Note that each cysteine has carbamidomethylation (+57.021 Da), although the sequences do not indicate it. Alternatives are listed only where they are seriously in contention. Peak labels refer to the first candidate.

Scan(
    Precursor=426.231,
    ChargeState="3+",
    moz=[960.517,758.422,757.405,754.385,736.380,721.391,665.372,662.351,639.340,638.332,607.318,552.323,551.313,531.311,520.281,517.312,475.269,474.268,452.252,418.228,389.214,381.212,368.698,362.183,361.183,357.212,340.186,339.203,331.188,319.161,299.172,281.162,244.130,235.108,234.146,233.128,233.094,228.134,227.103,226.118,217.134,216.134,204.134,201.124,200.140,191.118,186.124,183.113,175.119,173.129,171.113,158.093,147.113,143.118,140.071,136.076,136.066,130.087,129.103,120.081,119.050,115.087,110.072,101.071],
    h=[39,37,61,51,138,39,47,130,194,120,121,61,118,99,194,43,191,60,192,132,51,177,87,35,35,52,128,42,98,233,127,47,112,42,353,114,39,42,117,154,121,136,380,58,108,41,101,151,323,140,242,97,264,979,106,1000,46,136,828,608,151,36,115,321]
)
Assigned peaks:
147.113  y_1
204.134  y_2
319.161  y_3
418.228  y_4
531.311  y_5
757.405  y_7
520.281  b_4
129.103  y_1-H2O
130.087  y_1-NH3
186.124  y_2-H2O
340.186  internal IPE
357.212  internal DKI
136.076  imm Y
Candidates: {"YDKIPEIVDGK": "99%"}
Modified residues: none
Calculated mass: 1275.6711 Da
Taxon: Neurospora crassa
Precursor neutral mass: 1275.671 Da
Residues whose order the peaks leave open: Y1-I4, P5-E6

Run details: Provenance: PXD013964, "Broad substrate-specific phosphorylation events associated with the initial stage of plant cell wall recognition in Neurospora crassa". The sample material stems from Neurospora crassa. Protein cleavage by trypsin. Which instrument? Q Exactive.